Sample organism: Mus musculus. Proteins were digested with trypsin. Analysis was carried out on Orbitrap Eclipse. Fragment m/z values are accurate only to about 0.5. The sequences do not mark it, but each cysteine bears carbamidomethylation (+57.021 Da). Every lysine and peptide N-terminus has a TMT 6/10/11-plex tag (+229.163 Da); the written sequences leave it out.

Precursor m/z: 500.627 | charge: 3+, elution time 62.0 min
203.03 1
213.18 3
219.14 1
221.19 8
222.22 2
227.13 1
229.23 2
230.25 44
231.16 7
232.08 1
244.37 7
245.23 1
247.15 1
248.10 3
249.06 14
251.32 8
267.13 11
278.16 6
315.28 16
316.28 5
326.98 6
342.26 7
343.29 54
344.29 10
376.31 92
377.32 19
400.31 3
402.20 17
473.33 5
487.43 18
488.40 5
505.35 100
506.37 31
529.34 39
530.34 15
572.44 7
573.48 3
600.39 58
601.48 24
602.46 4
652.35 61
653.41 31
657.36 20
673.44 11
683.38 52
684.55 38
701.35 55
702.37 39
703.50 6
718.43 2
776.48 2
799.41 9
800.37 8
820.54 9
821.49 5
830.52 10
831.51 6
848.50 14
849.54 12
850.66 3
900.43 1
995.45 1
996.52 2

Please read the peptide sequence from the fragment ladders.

Precursor m/z 500.627, charge 3+, neutral mass 1498.859 Da.

y-ion ladder, read starting at the C-terminus, from H2O plus a proton (19.018):
y1 376.31: +357.29 = K(+229.16)
y2 505.35: +129.04 = E
y3 652.35: +147.00 = F
y4 799.41: +147.06 = F
y5 900.43: +101.02 = T
Interval from the last y ion to the full peptide (MH+): 599.44 = an open gap

b series from the N-terminal end, starting value H+ (1.007):
b1 343.29: +342.28 = L/I with the terminal +229.16
b2 529.34: +186.05 = W
b3 600.39: +71.05 = A
b4 701.35: +100.96 = T
b5 848.50: +147.15 = F
Delta (MH+ - H2O - last b): 633.36 = an open gap

Peptide matched to the spectrum: LWATFFEK, computed mass 1498.859 Da. Caveat: nothing in these steps tells L from I.

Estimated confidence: 0.99
Annotation: [(505.35, "y(2)+"), (376.31, "y(1)+"), (652.35, "y(3)+"), (600.39, "b(3)+"), (701.35, "b(4)+"), (343.29, "b(1)+"), (683.38, "b(4)-H2O+"), (529.34, "b(2)+"), (506.37, "y(2)+ 13C"), (653.41, "y(3)+ 13C"), (601.48, "b(3)+ 13C"), (377.32, "y(1)+ 13C"), (315.28, "a(1)+"), (530.34, "b(2)+ 13C"), (848.50, "b(5)+"), (830.52, "b(5)-H2O+"), (799.41, "y(4)+"), (572.44, "a(3)+"), (342.26, "b(4)-H2O++"), (831.51, "b(5)-H2O+ 13C"), (400.31, "y(4)++"), (900.43, "y(5)+")]